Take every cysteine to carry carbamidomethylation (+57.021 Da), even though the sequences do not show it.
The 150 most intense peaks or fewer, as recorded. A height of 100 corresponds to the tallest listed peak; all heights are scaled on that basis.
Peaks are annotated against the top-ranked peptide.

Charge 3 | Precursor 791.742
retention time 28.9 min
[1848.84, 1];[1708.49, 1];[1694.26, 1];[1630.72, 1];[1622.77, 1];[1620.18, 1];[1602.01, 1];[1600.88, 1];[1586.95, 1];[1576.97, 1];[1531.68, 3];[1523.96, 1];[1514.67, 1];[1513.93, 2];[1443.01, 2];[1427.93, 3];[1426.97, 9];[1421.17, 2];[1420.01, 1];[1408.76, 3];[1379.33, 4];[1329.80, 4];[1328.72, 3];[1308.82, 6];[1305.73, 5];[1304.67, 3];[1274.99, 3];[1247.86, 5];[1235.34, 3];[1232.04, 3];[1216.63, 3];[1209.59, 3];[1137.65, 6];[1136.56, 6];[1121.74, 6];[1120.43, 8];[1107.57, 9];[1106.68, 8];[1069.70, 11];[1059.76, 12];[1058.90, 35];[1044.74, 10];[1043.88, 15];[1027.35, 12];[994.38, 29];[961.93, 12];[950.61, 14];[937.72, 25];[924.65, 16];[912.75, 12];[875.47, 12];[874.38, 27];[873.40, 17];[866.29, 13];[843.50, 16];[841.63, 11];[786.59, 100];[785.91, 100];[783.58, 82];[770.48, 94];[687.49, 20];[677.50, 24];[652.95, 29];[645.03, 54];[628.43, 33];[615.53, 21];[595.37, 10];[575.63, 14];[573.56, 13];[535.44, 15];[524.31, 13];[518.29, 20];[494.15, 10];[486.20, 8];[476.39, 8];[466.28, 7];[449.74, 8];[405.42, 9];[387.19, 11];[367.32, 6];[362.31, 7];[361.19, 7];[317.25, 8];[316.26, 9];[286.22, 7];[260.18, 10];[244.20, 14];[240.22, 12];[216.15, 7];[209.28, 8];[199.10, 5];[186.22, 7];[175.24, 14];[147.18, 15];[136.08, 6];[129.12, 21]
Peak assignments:
175.24  y1
240.22  b2-18
387.19  b3
535.44  y9^2
595.37  b9^2
628.43  y5
652.95  b10^2
785.91  precursor-18^3
843.50  y7
873.40  y14^2 or b14^2
937.72  y15^2
994.38  y16^2
1043.88  b17^2
1058.90  y17^2
1069.70  y9
1304.67  b10
Candidate peptides:
1. EKEIEM(ox)QREDLLSKPENIR [98%]
Theoretical neutral mass: 2372.2006 Da
Intensity explained: 29%
Cleavages seen: 9 of 18
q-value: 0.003
Residues the ladder does not order: E1-K2, E5-E9, S13-K14, P15-N17

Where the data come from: The sample originates from Arabidopsis thaliana. Experimental condition: material: seedlings; time: 10 days old. Proteins were cut into peptides with trypsin. Which instrument? Orbitrap Fusion. Fragments were measured at unit resolution, so match them within 0.5 m/z.